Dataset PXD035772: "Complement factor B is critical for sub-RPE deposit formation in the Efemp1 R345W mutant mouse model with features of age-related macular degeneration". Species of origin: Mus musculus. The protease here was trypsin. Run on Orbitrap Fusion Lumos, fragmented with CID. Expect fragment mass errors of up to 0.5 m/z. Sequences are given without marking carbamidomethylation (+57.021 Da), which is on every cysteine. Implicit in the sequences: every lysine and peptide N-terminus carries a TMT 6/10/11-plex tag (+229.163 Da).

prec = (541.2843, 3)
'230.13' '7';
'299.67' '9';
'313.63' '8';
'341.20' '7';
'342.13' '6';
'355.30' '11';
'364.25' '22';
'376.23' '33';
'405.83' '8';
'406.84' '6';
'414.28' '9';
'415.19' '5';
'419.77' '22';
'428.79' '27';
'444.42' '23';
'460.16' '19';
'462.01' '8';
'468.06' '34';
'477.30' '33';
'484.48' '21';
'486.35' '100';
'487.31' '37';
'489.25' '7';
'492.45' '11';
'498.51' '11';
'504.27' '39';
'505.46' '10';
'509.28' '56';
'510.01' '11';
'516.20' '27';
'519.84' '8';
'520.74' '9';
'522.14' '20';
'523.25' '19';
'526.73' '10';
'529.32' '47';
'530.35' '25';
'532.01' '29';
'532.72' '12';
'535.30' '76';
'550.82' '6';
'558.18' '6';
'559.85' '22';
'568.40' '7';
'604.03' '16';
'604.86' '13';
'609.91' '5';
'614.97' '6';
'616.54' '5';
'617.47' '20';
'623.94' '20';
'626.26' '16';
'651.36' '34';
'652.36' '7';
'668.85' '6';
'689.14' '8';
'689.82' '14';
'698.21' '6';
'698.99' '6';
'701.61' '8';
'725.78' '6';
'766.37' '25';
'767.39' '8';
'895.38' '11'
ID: VCHTEDFQK
How sure: very high
Chemical formula: C65[13C]8H114N16[15N]2O21S | Error: -1.5 ppm | Explained intensity: 46% | Backbone bonds with an ion: 7 of 8 | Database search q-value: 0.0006 | From protein: Inactive carboxypeptidase-like protein X2 (Cpxm2, Q9D2L5) | Residues: 577-585 | Protein's organism: Mus musculus | Neutral mass: 1620.831 Da
Peak identities:
313.63: b3(2+)
355.30: b4-H2O(2+)
364.25: b4(2+)
376.23: y1
419.77: b5-H2O(2+)
428.79: b5(2+)
477.30: b6-H2O(2+)
486.35: b6(2+)
489.25: b2
504.27: y2
505.46: y2 isotope
535.30: precursor-H2O(3+)
550.82: b7-H2O(2+)
559.85: b7(2+)
623.94: b8(2+)
626.26: b3
651.36: y3
652.36: y3 isotope
766.37: y4
767.39: y4 isotope
895.38: y5